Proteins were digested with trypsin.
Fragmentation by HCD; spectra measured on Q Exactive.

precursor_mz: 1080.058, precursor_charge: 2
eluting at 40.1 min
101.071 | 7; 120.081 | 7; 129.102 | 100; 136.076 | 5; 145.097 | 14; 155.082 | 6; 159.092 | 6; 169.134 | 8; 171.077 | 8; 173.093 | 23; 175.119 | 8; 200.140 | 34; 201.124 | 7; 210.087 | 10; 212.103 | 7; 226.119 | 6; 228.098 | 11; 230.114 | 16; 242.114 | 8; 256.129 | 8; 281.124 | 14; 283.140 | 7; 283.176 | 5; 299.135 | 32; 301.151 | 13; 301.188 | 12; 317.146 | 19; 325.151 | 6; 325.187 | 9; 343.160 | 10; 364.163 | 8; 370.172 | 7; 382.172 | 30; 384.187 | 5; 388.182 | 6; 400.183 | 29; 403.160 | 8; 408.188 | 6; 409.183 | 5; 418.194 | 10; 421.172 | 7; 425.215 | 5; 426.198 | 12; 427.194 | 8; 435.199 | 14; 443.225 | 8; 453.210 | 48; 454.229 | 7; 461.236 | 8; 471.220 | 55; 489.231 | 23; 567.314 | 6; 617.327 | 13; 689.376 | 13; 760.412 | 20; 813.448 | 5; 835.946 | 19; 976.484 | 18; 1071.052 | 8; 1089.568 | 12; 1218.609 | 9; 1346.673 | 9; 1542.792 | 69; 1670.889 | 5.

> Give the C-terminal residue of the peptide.
The residue is leucine or isoleucine (L/I).

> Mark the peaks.
y6 689.376
y7 760.412
y9 976.484
y10 1089.568
y11 1218.609
y12 1346.673
y14 1542.792
y15 1670.889
y15++ 835.946
b2 173.093
b3 230.114
b4 317.146
b5 418.194
b6 489.231
b7 617.327
b9 813.448
b2-H2O 155.082
b3-H2O 212.103
b4-H2O 299.135
b5-H2O 400.183
b6-H2O 471.220
a2 145.097
a6 461.236
parent-H2O++ 1071.052
AK internal 200.140
IS internal 201.124
TAK-H2O internal 283.176
TAK internal 301.188
PVQ internal 325.187
PVQE internal 454.229
PVQEI internal 567.314
imm. Q 101.071
imm. W 159.092

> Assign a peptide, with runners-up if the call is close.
{"TAGSTAKPVQEISEAGGRWTI": "99%"}

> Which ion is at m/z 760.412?
For m/z 760.412, the assignment is y7: the last 7 residues (AGGRWTI), charge 1+.

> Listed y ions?
y6, y7, y9, y10, y11, y12, y14 and y15.

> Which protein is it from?
FABP domain-containing protein (A0A1I8IW94), residues 222 to 242 (shared; other genes: 1).

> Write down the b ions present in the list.
b2, b3, b4, b5, b6, b7 and b9.